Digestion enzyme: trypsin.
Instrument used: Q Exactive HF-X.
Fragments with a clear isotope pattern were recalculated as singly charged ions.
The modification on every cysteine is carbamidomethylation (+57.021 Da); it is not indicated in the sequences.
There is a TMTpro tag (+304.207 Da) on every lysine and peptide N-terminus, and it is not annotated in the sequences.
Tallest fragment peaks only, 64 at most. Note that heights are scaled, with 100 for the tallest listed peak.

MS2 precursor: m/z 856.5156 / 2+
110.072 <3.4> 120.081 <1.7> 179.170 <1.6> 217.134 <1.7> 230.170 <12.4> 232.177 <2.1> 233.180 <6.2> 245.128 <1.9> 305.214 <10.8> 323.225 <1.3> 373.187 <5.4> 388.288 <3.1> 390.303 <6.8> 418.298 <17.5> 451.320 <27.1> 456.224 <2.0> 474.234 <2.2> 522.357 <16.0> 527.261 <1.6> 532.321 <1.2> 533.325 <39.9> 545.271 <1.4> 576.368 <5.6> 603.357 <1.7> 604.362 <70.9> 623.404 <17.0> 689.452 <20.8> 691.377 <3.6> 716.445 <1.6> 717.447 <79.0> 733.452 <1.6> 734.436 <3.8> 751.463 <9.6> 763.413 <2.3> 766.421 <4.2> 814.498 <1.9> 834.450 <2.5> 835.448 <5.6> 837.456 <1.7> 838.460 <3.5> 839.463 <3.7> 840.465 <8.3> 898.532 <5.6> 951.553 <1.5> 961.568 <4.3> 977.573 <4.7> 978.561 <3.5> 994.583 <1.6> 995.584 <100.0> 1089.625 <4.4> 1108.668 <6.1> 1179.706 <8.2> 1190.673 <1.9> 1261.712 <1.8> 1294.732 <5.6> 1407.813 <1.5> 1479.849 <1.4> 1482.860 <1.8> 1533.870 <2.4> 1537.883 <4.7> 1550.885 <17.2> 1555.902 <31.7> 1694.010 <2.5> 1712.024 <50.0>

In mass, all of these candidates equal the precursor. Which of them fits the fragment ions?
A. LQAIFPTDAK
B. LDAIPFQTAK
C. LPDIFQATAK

B, peptide LDAIPFQTAK.

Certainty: confident, 99%
Annotation: 995.58 is y6, 717.45 is b4, 604.36 is b3, 1712.02 is precursor, 533.33 is b2, 451.32 is y1, 689.45 is a4, 418.30 is b1, 623.40 is y3, 522.36 is y2, 305.21 is intact tag, 751.46 is y4, 1179.71 is y8, 390.30 is a1, 1108.67 is y7, 1294.73 is y9, 898.53 is y5, 576.37 is a3, 373.19 is internal PFQ, 977.57 is y6-H2O, 1089.63 is b7, 961.57 is b6, 734.44 is y4-NH3, 978.56 is y6-NH3, 474.23 is internal PFQT, 814.50 is b5, 1190.67 is b8, 245.13 is internal PF, 1261.71 is b9, 217.13 is internal PF-CO, 120.08 is immonium F, 733.45 is y4-H2O, 545.27 is internal PFQTA